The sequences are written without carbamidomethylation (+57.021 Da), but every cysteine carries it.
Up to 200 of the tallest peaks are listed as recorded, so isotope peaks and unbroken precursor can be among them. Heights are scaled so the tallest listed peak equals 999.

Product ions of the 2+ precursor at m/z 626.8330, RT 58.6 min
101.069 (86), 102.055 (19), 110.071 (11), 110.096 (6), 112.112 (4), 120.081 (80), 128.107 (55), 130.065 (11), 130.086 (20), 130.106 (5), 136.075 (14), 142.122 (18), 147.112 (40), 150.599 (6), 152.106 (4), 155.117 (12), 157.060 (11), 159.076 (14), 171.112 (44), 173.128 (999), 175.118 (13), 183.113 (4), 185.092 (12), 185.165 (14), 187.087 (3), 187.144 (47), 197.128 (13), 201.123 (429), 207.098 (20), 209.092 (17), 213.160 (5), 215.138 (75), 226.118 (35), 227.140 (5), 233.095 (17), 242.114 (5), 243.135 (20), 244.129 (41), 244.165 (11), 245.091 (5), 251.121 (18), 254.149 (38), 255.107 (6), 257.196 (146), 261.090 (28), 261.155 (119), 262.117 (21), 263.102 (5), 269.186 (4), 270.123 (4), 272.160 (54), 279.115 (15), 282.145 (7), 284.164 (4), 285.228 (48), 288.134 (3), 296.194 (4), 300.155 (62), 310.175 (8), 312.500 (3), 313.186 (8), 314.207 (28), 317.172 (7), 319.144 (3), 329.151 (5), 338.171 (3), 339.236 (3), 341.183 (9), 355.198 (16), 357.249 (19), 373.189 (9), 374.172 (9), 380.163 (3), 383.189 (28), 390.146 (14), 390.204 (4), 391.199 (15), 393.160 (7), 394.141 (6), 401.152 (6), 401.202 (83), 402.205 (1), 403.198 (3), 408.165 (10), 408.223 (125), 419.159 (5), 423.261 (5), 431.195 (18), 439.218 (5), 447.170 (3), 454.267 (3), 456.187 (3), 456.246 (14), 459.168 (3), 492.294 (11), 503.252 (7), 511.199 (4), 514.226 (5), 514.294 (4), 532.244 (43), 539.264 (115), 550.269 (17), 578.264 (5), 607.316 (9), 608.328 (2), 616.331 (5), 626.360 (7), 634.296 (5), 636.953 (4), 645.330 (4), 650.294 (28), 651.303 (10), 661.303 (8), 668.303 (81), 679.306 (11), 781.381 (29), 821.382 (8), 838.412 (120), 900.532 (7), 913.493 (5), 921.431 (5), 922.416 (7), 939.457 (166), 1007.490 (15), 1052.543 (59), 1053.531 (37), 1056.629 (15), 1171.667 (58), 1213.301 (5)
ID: TVITGIEMFNK
Certainty: 0.99
Elemental formula: C56H93N13O17S
Calculated mass: 1251.6533 Da
Precursor mass error: -1.5 ppm
Cleavages seen: 9 of 10
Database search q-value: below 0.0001
Source protein: Elongation factor Tu (tuf, A0AA87NW34)
Protein positions: 255-265
Precursor neutral mass: 1251.651 Da
Residues whose order the peaks leave open: T1-V2
Labelled peaks:
m/z 147.112: y1
m/z 261.155: y2
m/z 408.223: y3
m/z 539.264: y4
m/z 668.303: y5
m/z 391.199: y6++
m/z 838.412: y7
m/z 939.457: y8
m/z 1052.543: y9
m/z 201.123: b2
m/z 314.207: b3
m/z 130.086: y1-NH3
m/z 244.129: y2-NH3
m/z 650.294: y5-H2O
m/z 821.382: y7-NH3
m/z 183.113: b2-H2O
m/z 296.194: b3-H2O
m/z 454.267: b5-H2O
m/z 173.128: a2
m/z 159.076: int. TG
m/z 171.112: int. GI
m/z 185.165: int. VI-CO
m/z 187.144: int. IT-CO
m/z 197.128: int. IT-H2O
m/z 213.160: int. VI
m/z 215.138: int. IT
m/z 233.095: int. EM-CO
m/z 243.135: int. IE
m/z 251.121: int. MF-CO
m/z 254.149: int. ITG-H2O
m/z 261.090: int. EM
m/z 262.117: int. FN
m/z 272.160: int. ITG
m/z 279.115: int. MF
m/z 282.145: int. GIE-H2O
m/z 300.155: int. GIE
m/z 374.172: int. IEM
m/z 393.160: int. MFN
m/z 401.202: int. TGIE
m/z 431.195: int. GIEM
m/z 102.055: E immonium
m/z 120.081: F immonium
m/z 402.205: int. TGIE isotope
m/z 651.303: y5-H2O isotope

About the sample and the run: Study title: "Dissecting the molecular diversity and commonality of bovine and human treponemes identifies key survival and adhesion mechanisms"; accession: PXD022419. Experimental condition: material: cell pellet. For digestion, trypsin was used. Instrument: Q Exactive.